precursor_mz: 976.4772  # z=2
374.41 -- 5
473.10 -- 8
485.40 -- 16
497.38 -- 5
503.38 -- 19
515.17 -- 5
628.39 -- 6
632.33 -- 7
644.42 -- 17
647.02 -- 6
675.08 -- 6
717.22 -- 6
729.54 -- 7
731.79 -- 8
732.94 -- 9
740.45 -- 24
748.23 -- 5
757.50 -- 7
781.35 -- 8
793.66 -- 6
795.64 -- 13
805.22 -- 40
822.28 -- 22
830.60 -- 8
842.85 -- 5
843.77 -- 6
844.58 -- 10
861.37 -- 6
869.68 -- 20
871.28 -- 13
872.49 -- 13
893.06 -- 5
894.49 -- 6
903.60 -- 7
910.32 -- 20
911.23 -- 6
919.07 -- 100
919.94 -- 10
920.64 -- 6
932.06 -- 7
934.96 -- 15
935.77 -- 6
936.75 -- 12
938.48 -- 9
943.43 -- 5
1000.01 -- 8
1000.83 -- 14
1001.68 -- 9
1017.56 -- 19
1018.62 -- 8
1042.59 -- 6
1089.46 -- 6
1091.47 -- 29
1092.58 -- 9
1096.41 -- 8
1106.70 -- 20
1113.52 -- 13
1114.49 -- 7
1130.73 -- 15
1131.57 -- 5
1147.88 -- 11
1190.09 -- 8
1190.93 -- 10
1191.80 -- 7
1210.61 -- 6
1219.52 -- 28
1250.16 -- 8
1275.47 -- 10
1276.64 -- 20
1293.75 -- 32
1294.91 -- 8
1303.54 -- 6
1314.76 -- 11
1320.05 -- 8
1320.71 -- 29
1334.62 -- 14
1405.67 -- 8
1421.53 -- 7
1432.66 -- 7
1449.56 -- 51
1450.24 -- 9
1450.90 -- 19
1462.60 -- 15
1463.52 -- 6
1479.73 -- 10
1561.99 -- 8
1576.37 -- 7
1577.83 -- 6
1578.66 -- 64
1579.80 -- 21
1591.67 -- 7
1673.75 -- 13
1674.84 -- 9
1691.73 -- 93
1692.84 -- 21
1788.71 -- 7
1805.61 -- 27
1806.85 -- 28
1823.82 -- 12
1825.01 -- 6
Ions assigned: y3 374.41; y4 503.38; y5 632.33; y7 861.37; y8 1017.56; y9 1130.73; y10 1293.75; y11 1479.73; y11++ 740.45; y12++ 805.22; y13++ 869.68; y14++ 919.07; b4 473.10; b6 822.28; b8 1091.47; b9 1219.52; b10 1320.71; b11 1449.56; b12 1578.66; b13 1691.73; b14 1805.61; y9-NH3 1113.52; y10-NH3 1276.64; y11-NH3 1462.60; y12-NH3 1591.67; b10-NH3 1303.54; b11-NH3 1432.66; b13-H2O 1673.75; b14-NH3 1788.71; a11 1421.53; y8 M+1 1018.62; b8 M+1 1092.58; y9-NH3 M+1 1114.49; y9 M+1 1131.57; y10 M+1 1294.91; y11-NH3 M+1 1463.52; b12 M+1 1579.80; b13-H2O M+1 1674.84; b13 M+1 1692.84
Proposed peptide: DVEEWYIRQTEELNK
Match probability: 99%
PTMs: none | Precursor error: +3.9 ppm | Intensity explained: 60% | Cleavages seen: 14 of 14 | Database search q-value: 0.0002 | Neutral mass: 1950.940 Da

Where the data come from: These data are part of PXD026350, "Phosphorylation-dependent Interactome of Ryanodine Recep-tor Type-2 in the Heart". Species sampled: Mus musculus. The study maps proteins that bind the cardiac ryanodine receptor RyR2 in mouse ventricles and asks how phosphorylation at serine 2814 changes these interactions. Wild-type ventricular lysates were pulled down with anti-RyR2 antibody, IgG isotype control or beads only. Parallel anti-RyR2 pull-downs were done from wild-type, S2814A (non-phosphorylatable) and S2814D (phosphomimetic) knock-in mice. Experimental condition: material: heart ventricle lysate. Protein cleavage by trypsin. These are CID spectra acquired on LTQ Orbitrap Discovery. Fragment tolerance: 0.5 m/z.